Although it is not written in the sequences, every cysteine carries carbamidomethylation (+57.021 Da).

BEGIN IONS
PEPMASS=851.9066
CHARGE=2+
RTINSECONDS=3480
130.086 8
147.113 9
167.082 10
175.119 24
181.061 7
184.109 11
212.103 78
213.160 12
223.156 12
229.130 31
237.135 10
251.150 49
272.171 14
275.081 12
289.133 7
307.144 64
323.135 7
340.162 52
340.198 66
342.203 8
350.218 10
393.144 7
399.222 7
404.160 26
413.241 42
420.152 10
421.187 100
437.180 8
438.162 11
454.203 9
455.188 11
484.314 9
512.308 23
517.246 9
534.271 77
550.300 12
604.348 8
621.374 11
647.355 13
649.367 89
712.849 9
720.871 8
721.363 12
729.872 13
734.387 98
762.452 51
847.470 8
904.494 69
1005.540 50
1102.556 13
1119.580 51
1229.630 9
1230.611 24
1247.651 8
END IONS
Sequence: EDPNQNTGISILNCK 0.50 or EDPNQNTGISIINCK 0.50
Identified fragments (first sequence): 130.086 (y1-NH3), 147.113 (y1), 184.109 (internal-PN-CO), 212.103 (internal-PN), 275.081 (internal-NC), 289.133 (y2-H2O), 307.144 (y2), 340.162 (internal-PNQ), 404.160 (y3-NH3), 421.187 (y3), 438.162 (b4-H2O), 454.203 (internal-PNQN), 455.188 (internal-DPNQ), 517.246 (y4-NH3), 534.271 (y4), 647.355 (y5), 720.871 (y13-H2O^2+), 721.363 (y13-NH3^2+), 729.872 (y13^2+), 734.387 (y6), 847.470 (y7), 904.494 (y8), 1005.540 (y9), 1102.556 (y10-NH3), 1119.580 (y10), 1229.630 (y11-H2O), 1230.611 (y11-NH3), 1247.651 (y11)

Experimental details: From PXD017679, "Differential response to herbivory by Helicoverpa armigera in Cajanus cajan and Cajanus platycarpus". The sample is from Cajanus cajan. Conditions of this sample: material: leaf. Digest: trypsin. The mass spectrometer was Q Exactive HF.